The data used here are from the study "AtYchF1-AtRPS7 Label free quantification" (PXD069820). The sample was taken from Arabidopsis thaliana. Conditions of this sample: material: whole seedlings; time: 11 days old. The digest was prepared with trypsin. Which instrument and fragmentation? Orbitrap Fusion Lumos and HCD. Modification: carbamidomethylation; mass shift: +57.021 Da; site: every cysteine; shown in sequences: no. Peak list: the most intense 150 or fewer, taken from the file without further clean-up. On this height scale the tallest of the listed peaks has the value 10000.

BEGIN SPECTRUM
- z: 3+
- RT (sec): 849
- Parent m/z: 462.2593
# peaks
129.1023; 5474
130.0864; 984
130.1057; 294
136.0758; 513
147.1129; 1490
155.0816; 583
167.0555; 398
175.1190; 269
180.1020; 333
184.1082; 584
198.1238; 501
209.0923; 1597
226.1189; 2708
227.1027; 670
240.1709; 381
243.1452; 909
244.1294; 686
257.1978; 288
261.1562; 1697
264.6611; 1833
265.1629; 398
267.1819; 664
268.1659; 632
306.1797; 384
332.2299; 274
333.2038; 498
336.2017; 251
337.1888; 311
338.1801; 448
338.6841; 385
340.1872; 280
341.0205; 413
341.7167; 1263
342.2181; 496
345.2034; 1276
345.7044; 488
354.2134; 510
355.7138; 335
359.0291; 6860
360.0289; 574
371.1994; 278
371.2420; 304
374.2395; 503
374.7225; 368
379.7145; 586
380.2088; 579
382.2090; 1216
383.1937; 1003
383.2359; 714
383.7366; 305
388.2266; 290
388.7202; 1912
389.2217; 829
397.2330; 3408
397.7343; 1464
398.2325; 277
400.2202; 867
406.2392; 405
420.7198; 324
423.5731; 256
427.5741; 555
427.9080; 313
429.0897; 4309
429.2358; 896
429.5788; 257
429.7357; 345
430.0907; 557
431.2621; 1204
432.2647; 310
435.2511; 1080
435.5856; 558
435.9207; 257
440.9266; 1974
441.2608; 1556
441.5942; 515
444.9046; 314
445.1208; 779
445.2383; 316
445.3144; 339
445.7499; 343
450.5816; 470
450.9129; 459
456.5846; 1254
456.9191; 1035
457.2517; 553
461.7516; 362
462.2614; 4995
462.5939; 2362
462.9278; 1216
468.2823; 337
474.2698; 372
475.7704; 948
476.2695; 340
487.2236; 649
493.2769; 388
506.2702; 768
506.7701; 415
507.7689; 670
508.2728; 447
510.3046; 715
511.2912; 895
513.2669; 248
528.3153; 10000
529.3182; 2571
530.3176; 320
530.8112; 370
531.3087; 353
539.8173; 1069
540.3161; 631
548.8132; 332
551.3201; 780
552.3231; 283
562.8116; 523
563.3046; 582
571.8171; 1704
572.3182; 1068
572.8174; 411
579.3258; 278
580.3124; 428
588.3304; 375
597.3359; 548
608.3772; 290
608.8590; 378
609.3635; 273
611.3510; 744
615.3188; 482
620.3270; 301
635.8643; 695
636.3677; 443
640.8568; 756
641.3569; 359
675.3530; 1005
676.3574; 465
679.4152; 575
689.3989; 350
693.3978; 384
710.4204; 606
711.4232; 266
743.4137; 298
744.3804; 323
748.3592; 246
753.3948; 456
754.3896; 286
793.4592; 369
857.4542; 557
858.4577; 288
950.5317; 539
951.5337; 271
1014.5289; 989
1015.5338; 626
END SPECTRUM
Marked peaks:
* 147.1129 = y1
* 261.1562 = y2
* 374.2395 = y3
* 431.2621 = y4
* 528.3153 = y5
* 264.6611 = y5++
* 675.3530 = y6
* 338.1801 = y6++
* 1014.5289 = y9
* 507.7689 = y9++
* 571.8171 = y10++
* 635.8643 = y11++
* 243.1452 = b2
* 371.2420 = b3
* 597.3359 = b5
* 710.4204 = b6
* 355.7138 = b6++
* 857.4542 = b7
* 429.2358 = b7++
* 506.2702 = b9++
* 562.8116 = b10++
* 129.1023 = y1-H2O
* 130.0864 = y1-NH3
* 244.1294 = y2-NH3
* 511.2912 = y5-NH3
* 611.3510 = y6-CH4SO
* 306.1797 = y6-CH4SO++
* 950.5317 = y9-CH4SO
* 475.7704 = y9-CH4SO++
* 539.8173 = y10-CH4SO++
* 563.3046 = y10-NH3++
* 226.1189 = b2-NH3
* 354.2134 = b3-NH3
* 579.3258 = b5-H2O
* 580.3124 = b5-NH3
* 693.3978 = b6-NH3
* 793.4592 = b7-CH4SO
* 420.7198 = b7-NH3++
* 440.9266 = precursor-CH4SO+++
* 456.5846 = precursor-NH3+++
* 462.2614 = precursor+++
* 268.1659 = int. PGL
* 340.1872 = int. PEI
* 382.2090 = int. PGLN
* 468.2823 = int. KPEI
* 487.2236 = int. PEIM(+15.99)
* 130.1057 = y1-H2O iso1
* 265.1629 = y5++ iso1
* 338.6841 = y6++ iso1
* 429.7357 = b7++ iso1
* 432.2647 = y4 iso1
* 441.2608 = precursor-CH4SO+++ iso1
* 441.5942 = precursor-CH4SO+++ iso2
* 456.9191 = precursor-NH3+++ iso1
* 457.2517 = precursor-NH3+++ iso2
* 462.5939 = precursor+++ iso1
* 462.9278 = precursor+++ iso2
* 476.2695 = y9-CH4SO++ iso1
* 506.7701 = b9++ iso1
* 508.2728 = y9++ iso1
* 529.3182 = y5 iso1
* 530.3176 = y5 iso2
* 540.3161 = y10-CH4SO++ iso1
* 572.3182 = y10++ iso1
* 572.8174 = y10++ iso2
* 636.3677 = y11++ iso1
* 676.3574 = y6 iso1
* 711.4232 = b6 iso1
* 858.4577 = b7 iso1
* 951.5337 = y9-CH4SO iso1
* 1015.5338 = y9 iso1
Peptide call: NKKPEIM(+15.99)PGLNK 99%
Modified residues: oxidation on M7; Calculated monoisotopic mass: 1383.7544 Da; Intensity explained: 58%; Bonds covered: 10 of 11; Precursor neutral mass: 1383.756 Da